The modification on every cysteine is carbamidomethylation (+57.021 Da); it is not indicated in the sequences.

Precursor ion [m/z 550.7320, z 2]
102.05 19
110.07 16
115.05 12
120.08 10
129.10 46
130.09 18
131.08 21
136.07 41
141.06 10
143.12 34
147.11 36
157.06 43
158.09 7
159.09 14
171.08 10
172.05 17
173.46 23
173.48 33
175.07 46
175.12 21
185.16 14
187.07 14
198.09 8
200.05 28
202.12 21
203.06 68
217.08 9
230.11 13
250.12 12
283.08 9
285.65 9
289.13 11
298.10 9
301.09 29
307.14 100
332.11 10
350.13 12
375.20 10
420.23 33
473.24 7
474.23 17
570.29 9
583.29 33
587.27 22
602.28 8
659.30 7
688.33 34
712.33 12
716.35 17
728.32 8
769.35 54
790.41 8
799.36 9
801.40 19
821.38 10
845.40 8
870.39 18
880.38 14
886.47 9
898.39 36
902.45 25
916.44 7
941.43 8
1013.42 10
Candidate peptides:
1. SDEGEYICK - almost certain
Modifications: only the fixed ones | Mass error: +0.2 ppm | Intensity explained: 46% | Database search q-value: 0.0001 | Taxon: Labeo rohita | Precursor neutral mass: 1099.449 Da | Order not shown by the fragments: none
Peaks accounted for: 307.14 y2; 203.06 b2; 769.35 y6; 129.10 y1-H2O; 175.07 a2; 136.07 imm Y; 898.39 y7; 147.11 y1; 420.23 y3; 583.29 y4; 102.05 imm E; 130.09 y1-NH3; 880.38 y7-H2O; 350.13 int GEY; 712.33 y5; 289.13 y2-H2O; 332.11 b3; 1013.42 y8

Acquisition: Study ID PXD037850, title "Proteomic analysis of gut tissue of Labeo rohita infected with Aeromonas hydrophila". Source organism: Labeo rohita. Sample conditions: material: intestine tissue; treatment: vehicle (PBS injection); time: 48 hours post infection. Proteins were subjected to digestion with trypsin. Measured on Orbitrap Fusion (HCD).